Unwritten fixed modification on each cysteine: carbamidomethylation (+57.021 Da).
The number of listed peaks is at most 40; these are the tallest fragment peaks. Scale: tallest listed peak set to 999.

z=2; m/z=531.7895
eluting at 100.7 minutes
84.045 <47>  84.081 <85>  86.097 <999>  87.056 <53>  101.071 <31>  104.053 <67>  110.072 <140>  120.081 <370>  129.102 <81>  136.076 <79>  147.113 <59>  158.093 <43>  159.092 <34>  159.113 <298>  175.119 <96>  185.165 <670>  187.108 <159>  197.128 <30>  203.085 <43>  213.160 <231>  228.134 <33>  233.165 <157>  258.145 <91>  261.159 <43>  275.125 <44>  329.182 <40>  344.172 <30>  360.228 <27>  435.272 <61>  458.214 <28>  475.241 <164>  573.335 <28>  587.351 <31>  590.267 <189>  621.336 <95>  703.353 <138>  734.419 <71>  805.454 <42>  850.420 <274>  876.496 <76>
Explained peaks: 175.119: y1 +R, 475.241: y3 +NW, 590.267: y4 +D, 703.353: y5 +I, 850.420: y6 +F, 213.160: b2 +VI, 360.228: b3 +F, 158.093: y1-NH3, 344.172: y2-NH3, 458.214: y3-NH3, 185.165: a2, 233.165: int. IF-CO, 261.159: int. IF, 86.097: imm L/I, 87.056: imm N, 120.081: imm F, 159.092: imm W
Sequences that fit:
1. VIFIDNWR: secure, 99%
Mass error: -1.3 ppm
Explained intensity: 67%
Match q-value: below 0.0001
From protein: Trimethyllysine dioxygenase, mitochondrial (tmlhe, A0A8P4FWU6)
Organism: Dicentrarchus labrax
Observed mass: 1061.564 Da
Residues whose order the peaks leave open: V1-I2, N6-W7
Looks chimeric with: SVAAIADFIR, charge 2, m/z 531.80; its peaks: 187.108: b2, 258.145: b3, 329.182: b4, 435.272: y3, 621.336: y5, 734.419: y6, 805.454: y7, 876.496: y8

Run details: Species sampled: Dicentrarchus labrax. The sample: material: liver; time: 85 days of feeding. The peptides result from digestion with trypsin. The measurements were made on Q Exactive.